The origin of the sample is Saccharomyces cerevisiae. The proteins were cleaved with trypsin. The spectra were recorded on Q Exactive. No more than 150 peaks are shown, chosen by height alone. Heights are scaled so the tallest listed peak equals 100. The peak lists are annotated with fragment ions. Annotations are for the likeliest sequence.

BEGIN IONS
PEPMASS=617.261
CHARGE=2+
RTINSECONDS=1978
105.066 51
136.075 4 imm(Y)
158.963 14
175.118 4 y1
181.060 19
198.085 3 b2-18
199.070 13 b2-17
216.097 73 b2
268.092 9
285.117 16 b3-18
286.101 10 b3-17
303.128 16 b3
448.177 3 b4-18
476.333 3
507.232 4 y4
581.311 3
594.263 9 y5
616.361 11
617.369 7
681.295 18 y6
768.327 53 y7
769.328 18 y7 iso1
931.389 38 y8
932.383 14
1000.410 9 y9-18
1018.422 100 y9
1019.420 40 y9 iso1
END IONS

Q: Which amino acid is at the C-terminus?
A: Arginine (R)

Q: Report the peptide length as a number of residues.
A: The peptide has 11 residues.

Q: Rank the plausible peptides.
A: SQSYSSSNMSR (firm, 99%)

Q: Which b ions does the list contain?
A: b2 and b3.

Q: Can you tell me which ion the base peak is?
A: The peak at m/z 1018.422 belongs to y9, i.e. the last 9 residues (SYSSSNMSR), charge 1+.

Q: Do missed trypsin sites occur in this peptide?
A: There are none.